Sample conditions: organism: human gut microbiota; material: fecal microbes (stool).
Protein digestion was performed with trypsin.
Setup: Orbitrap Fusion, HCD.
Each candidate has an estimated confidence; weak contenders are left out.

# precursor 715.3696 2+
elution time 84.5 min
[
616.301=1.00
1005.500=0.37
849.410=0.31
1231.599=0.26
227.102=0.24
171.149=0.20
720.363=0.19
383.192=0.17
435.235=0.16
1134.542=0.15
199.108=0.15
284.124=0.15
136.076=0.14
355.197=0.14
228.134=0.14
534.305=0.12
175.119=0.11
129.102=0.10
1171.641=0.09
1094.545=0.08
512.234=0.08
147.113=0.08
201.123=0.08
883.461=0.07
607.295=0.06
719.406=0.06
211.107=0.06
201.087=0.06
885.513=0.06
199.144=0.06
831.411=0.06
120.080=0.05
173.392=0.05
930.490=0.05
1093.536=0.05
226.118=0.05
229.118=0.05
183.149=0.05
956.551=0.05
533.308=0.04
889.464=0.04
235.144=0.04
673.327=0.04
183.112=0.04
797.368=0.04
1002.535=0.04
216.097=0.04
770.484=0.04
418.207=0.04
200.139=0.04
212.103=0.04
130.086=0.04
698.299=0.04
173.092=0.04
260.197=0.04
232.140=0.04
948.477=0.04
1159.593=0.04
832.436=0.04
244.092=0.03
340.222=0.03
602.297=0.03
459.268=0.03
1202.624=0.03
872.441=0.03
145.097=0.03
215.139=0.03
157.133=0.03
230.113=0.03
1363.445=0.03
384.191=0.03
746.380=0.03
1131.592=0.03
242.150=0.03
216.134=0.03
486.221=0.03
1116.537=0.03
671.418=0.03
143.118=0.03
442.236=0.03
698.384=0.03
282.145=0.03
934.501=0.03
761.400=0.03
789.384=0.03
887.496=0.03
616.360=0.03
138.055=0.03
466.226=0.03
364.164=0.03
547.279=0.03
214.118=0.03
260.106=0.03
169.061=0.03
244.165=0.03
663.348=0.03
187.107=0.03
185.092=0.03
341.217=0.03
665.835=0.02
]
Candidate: VVPEGVEGEVPYR (0.99)
Mods: none | Chemical formula: C64H100N16O21 | Monoisotopic mass: 1428.7249 Da | Mass error: -0.2 ppm | Explained intensity: 58% | Backbone bonds with an ion: 11 of 12 | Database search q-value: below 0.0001
Fragment assignments: y1 (175.119), y3 (435.235), y4 (534.305), y5 (663.348), y6 (720.363), y7 (849.410), y8 (948.477), y9 (1005.500), y10 (1134.542), y11 (1231.599), y11(2+) (616.301), y12(2+) (665.835), b2 (199.144), y3-NH3 (418.207), y8-NH3(2+) (466.226), y10-H2O (1116.537), y11-H2O(2+) (607.295), a2 (171.149), internal-PE-CO (199.108), internal-VE-CO (201.123), internal-VE-H2O (211.107), internal-PE (227.102), internal-VE (229.118), internal-PEG (284.124), internal-VPEG (383.192), internal-PEGVE (512.234), immonium Y (136.076)